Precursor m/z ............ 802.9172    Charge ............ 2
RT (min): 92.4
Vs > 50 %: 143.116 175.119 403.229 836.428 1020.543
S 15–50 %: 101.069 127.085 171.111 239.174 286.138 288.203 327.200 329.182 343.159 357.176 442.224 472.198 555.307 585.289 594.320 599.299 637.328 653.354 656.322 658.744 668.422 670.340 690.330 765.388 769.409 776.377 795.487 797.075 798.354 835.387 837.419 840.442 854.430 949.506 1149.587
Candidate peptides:
* AVDGLEALAQYADIR - confident
Mods: none; Precursor mass error: -0.5 ppm; Matched intensity: 62%; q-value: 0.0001; Source protein: acetate--CoA ligase (ADP-forming) (HFX_0998, I3R3A6); Protein positions: 435-449; Observed mass: 1603.820 Da
Interpreted peaks:
101.07 immonium Q
143.12 a(2)
171.11 b(2)
175.12 y(1)
286.14 b(3)
288.20 y(2)
343.16 b(4)
403.23 y(3)
585.29 b(6)
637.33 y(5)
656.32 b(7)
765.39 y(6)
769.41 b(8)
836.43 y(7)
840.44 b(9)
949.51 y(8)
1020.54 y(9)
1149.59 y(10)

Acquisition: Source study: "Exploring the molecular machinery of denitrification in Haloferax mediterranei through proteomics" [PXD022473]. Sample source (organism): Haloferax mediterranei ATCC 33500. Peptides were generated by digestion with trypsin. Which fragmentation method? CID.